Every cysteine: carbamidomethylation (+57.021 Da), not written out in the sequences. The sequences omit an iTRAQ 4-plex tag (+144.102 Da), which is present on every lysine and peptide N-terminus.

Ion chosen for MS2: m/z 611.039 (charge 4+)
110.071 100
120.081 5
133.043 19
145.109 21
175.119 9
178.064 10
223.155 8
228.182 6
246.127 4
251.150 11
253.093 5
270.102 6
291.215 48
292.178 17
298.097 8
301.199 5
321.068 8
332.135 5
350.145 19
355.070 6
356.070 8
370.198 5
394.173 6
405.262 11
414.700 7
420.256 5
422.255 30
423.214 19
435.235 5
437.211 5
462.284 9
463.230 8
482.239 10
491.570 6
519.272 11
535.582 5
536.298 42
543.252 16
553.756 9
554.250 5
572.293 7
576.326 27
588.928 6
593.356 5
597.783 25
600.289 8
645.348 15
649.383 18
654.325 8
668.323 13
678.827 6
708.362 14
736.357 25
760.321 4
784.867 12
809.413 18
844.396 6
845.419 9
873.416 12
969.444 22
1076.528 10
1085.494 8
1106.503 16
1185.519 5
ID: FIGNCHPDHLHCCINMK [secure, 99%]
Monoisotopic mass: 2440.1265 Da | Backbone bonds with an ion: 14 of 16 | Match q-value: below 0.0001 | Protein: Beta-defensin 11 (Defb11, Q8R2I7) | Position in protein: 55-71 | Neutral mass: 2440.127 Da | Order taken from the database: P7-D8, H9-L10
Peak annotations: 110.071 = Imm-H; 120.081 = Imm-F; 133.043 = Imm-C(cam); 145.109 = tag ion; 223.155 = HL-CO internal; 251.150 = HL internal; 253.093 = DH internal; 270.102 = CH-CO internal; 291.215 = y1; 292.178 = b1; 298.097 = CH internal; 321.068 = CC internal; 350.145 = HPD internal; 405.262 = b2; 422.255 = y2; 437.211 = b6^2; 462.284 = b3; 463.230 = PDHL internal; 491.570 = b11^3; 519.272 = y3-NH3; 536.298 = y3; 543.252 = b8^2; 553.756 = y7^2; 576.326 = b4; 600.289 = PDHLH internal; 649.383 = y4; 668.323 = b10^2; 678.827 = y9^2; 708.362 = a5; 736.357 = b5; 760.321 = PDHLHC internal; 784.867 = y11^2; 809.413 = y5; 844.396 = y12-H2O^2; 845.419 = a6; 873.416 = b6; 969.444 = y6; 1085.494 = b8; 1106.503 = y7

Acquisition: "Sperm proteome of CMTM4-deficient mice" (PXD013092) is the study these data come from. The sample was sourced from Mus musculus. Experimental condition: material: sperm; itraq mix: Cmtm4 knockout and wild type. Proteolysis was carried out with trypsin. Spectra from Q Exactive.